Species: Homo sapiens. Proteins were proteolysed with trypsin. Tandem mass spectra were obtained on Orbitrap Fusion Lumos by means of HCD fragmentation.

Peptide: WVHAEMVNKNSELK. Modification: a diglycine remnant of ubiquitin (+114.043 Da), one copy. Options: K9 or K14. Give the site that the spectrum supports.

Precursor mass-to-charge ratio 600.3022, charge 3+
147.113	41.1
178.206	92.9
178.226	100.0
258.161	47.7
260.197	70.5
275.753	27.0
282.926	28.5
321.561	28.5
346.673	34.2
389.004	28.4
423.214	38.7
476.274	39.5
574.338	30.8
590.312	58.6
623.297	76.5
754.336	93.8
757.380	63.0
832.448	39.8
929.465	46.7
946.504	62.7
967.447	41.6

The peptide is WVHAEMVNK[+114.0429]NSELK, with the modification on K9. ion(s): y1+ at 147.113, y2+ at 260.197 and y4+ at 476.274 | fits: K9 | does not fit: K14.

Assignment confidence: 0.99
Marked peaks: y1+ at 147.113, y2+ at 260.197, y4+ at 476.274, y5+ at 590.312, y6+ at 832.448, y7+ at 946.504, y12++ at 757.380, b3+ at 423.214, b5+ at 623.297, b6+ at 754.336, b8+ at 967.447, y7-NH3+ at 929.465, a2+ at 258.161